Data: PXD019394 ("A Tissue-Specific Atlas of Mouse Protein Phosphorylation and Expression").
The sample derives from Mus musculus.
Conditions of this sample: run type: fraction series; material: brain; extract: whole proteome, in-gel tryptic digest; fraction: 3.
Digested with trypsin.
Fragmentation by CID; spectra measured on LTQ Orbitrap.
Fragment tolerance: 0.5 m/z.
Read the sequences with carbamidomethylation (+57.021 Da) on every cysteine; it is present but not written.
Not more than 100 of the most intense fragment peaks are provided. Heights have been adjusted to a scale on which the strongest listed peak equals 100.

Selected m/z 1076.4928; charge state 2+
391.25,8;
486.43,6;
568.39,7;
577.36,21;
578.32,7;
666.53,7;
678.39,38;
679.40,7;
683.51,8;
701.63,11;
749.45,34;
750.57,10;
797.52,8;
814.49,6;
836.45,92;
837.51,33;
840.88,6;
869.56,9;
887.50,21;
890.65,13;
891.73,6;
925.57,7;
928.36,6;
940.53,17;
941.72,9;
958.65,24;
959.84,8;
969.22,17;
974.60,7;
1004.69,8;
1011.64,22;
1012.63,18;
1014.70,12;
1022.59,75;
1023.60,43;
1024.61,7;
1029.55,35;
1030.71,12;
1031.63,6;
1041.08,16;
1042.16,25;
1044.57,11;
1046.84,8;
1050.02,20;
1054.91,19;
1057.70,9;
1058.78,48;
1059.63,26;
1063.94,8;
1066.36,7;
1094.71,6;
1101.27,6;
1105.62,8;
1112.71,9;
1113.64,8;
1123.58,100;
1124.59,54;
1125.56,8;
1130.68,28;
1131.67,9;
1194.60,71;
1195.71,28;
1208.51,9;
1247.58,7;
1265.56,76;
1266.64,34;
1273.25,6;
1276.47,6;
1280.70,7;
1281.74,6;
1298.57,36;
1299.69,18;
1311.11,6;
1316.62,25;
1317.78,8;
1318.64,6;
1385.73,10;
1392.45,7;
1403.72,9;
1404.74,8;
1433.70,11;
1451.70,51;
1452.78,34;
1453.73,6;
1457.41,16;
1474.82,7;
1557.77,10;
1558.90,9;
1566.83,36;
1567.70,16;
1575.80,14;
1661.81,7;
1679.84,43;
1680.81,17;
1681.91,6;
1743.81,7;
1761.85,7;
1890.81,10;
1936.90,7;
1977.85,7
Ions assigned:
391.25 → y3+ +ESR
577.36 → y5+ +GE
678.39 → y6+ +T
749.45 → y7+ +A
836.45 → y8+ +S
1022.59 → y9+ +W
1123.58 → y10+ +T
1194.60 → y11+ +A
1265.56 → y12+ +A
1451.70 → y14+ +GE
1566.83 → y15+ +D
1679.84 → y16+ +L
925.57 → y18++ +GI
1936.90 → y19+ +S
969.22 → y19++
887.50 → b9+
958.65 → b10+ +A
1029.55 → b11+ +A
1130.68 → b12+ +T
1316.62 → b13+ +W
1403.72 → b14+ +S
1474.82 → b15+ +A
1575.80 → b16+ +T
1761.85 → b18+ +GE
1890.81 → b19+ +E
1977.85 → b20+ +S
1105.62 → y10-H2O+
1247.58 → y12-H2O+
1433.70 → y14-H2O+
1661.81 → y16-H2O+
568.39 → b6-H2O+
683.51 → b7-H2O+
869.56 → b9-H2O+
940.53 → b10-H2O+
1011.64 → b11-H2O+
1385.73 → b14-H2O+
1557.77 → b16-H2O+
1743.81 → b18-H2O+
578.32 → y5+ M+1
679.40 → y6+ M+1
750.57 → y7+ M+1
837.51 → y8+ M+1
941.72 → b10-H2O+ M+1
959.84 → b10+ M+1
1023.60 → y9+ M+1
1030.71 → b11+ M+1
1124.59 → y10+ M+1
1131.67 → b12+ M+1
1195.71 → y11+ M+1
1266.64 → y12+ M+1
1317.78 → b13+ M+1
1404.74 → b14+ M+1
1452.78 → y14+ M+1
1558.90 → b16-H2O+ M+1
1567.70 → y15+ M+1
1680.81 → y16+ M+1
Hits:
#1 SQSGILDGEAATWSATGEESR (99%)
Chemical formula: C88H138N26O37
Precursor error: -0.3 ppm
Share of listed intensity explained: 73%
Source protein: Tuberin (Tsc2, Q61037)
Taxon: Mus musculus
Observed mass: 2150.971 Da
Residues whose order the peaks leave open: S1-Q2, G4-I5, G8-E9, G17-E18